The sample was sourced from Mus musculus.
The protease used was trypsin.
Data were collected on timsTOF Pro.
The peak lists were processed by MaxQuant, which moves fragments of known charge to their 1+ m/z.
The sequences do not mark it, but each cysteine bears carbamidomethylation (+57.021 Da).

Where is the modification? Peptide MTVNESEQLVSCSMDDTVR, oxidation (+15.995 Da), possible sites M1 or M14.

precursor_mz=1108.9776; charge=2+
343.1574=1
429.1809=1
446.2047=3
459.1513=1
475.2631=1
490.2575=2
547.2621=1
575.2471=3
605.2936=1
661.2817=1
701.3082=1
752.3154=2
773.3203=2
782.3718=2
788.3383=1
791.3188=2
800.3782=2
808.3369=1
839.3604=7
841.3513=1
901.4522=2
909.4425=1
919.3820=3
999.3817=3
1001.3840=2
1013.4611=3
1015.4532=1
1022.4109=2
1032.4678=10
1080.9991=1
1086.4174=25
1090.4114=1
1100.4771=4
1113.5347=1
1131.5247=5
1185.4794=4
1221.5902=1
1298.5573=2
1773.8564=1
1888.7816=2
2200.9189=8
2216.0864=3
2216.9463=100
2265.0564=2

Localized to M14: MTVNESEQLVSCSM[Oxidation]DDTVR. Checked against y7 at 839.3604, b9 at 1032.4678 and y9 at 1086.4174: M14 fits, no fit for M1.

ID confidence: almost certain
Peak labels:
- 343.1574: internal-VNE
- 429.1809: b4-NH3
- 446.2047: b4
- 490.2575: y4
- 575.2471: b5
- 605.2936: y5
- 752.3154: y6
- 773.3203: b7-H2O
- 791.3188: b7
- 839.3604: y7
- 919.3820: b8
- 999.3817: y8
- 1015.4532: b9-NH3
- 1022.4109: y9-CH4SO
- 1032.4678: b9
- 1086.4174: y9
- 1100.4771: precursor-NH3^2
- 1113.5347: b10-H2O
- 1131.5247: b10
- 1185.4794: y10
- 1298.5573: y11
- 2216.9463: precursor